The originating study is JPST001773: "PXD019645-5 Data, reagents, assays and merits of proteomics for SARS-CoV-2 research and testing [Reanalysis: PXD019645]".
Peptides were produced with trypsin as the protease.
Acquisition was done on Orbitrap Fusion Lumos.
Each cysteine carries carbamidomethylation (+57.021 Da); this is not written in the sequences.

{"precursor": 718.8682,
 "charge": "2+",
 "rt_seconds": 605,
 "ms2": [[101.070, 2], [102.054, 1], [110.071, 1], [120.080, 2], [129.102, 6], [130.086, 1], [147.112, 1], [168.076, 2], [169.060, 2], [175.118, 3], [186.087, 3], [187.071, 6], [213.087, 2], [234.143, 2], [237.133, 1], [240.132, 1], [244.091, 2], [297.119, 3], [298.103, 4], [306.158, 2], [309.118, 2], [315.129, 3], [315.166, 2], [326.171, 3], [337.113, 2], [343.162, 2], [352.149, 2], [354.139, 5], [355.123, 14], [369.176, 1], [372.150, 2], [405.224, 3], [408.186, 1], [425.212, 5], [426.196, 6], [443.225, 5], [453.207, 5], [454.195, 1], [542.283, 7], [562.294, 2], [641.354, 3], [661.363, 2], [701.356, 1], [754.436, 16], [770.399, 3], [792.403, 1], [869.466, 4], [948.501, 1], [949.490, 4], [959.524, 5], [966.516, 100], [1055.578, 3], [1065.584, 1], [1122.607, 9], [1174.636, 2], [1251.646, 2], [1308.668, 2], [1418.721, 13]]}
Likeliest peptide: QGEGVPDLVHVMR (prob. 0.99)
Theoretical neutral mass: 1435.7242 Da; Backbone bonds with an ion: 12 of 12
Fragment annotation: y1 175.118, y2 306.158, y3 405.224, y4 542.283, y5 641.354, y6 754.436, y7 869.466, y8 966.516, y9 1065.584, y10 1122.607, y11 1251.646, y12 1308.668, b2 186.087, b3 315.129, b4 372.150, y8-H2O 948.501, y8-NH3 949.490, b2-H2O 168.076, b2-NH3 169.060, b3-H2O 297.119, b3-NH3 298.103, b4-H2O 354.139, b4-NH3 355.123, b5-H2O 453.207, b5-NH3 454.195, a1 101.070, GE internal 187.071, PD internal 213.087, VH internal 237.133, GEG internal 244.091, PDL internal 326.171, GEGV internal 343.162, GVPD internal 369.176, PDLVH internal 562.294, PDLVHV internal 661.363, immonium E 102.054, immonium H 110.071